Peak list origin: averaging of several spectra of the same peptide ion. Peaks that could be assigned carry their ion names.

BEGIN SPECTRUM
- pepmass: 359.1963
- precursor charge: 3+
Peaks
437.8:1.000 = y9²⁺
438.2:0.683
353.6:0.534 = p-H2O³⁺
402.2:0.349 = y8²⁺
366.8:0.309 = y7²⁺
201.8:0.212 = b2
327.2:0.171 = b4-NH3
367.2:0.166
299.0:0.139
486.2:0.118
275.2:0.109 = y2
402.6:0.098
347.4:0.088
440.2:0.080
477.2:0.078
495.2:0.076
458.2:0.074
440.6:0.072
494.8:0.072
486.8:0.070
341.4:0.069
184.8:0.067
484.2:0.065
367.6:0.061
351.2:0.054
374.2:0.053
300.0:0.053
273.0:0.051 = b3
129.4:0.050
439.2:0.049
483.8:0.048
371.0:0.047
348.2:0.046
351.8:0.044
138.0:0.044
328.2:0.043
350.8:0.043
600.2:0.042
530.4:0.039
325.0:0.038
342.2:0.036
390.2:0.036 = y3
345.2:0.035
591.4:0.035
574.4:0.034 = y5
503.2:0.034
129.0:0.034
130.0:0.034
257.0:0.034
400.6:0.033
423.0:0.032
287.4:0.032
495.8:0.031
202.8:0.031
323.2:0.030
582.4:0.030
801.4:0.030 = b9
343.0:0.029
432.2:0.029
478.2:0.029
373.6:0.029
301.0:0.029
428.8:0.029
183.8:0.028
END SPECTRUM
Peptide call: SNAASAALDKK - confident, 99%
Monoisotopic mass: 1074.5669 Da
Bond coverage: 6 of 10
Order not shown by the fragments: S1-N2, S5-A6, A7-L8

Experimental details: Sample origin: Danio rerio. Fragmentation: CID. Low-resolution MS/MS; allow 0.5 m/z on fragment masses.